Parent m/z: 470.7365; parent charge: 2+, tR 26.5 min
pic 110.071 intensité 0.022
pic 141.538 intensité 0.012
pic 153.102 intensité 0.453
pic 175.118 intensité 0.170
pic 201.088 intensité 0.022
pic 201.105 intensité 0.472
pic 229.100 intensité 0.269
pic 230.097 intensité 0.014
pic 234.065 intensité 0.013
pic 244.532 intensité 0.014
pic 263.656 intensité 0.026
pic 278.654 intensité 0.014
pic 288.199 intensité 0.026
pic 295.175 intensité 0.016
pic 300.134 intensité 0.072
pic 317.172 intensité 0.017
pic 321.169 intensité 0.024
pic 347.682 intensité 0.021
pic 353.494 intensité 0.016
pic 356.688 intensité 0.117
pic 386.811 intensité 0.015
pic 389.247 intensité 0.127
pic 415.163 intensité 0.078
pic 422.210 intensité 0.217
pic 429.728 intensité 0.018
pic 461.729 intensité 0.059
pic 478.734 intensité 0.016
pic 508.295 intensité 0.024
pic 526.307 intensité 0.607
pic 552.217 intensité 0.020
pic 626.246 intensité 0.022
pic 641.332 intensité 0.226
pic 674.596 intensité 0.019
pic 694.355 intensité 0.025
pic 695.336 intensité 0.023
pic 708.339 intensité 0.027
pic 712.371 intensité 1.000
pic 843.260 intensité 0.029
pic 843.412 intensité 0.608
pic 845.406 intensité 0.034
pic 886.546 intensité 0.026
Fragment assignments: H immonium 110.071 | y1 175.118 | a2 201.105 | b2 229.100 | y4²⁺ 263.656 | y2 288.199 | b3 300.134 | y5²⁺ 321.169 | y6-H2O²⁺ 347.682 | y6²⁺ 356.688 | y3 389.247 | b4 415.163 | y7²⁺ 422.210 | precursor-H2O²⁺ 461.729 | y4-H2O 508.295 | y4 526.307 | b5 552.217 | y5 641.332 | y6-H2O 694.355 | y6-NH3 695.336 | y6 712.371 | y7 843.412
Ranking:
1. PMADHTLR (firm, 99%)
Modifications: none | Theoretical neutral mass: 939.4596 Da | Mass error: -1.3 ppm | Matched intensity: 84% | Observed mass: 939.458 Da | Residues the ladder does not order: none

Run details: This sample is of Homo sapiens origin. Fragmentation mode: HCD.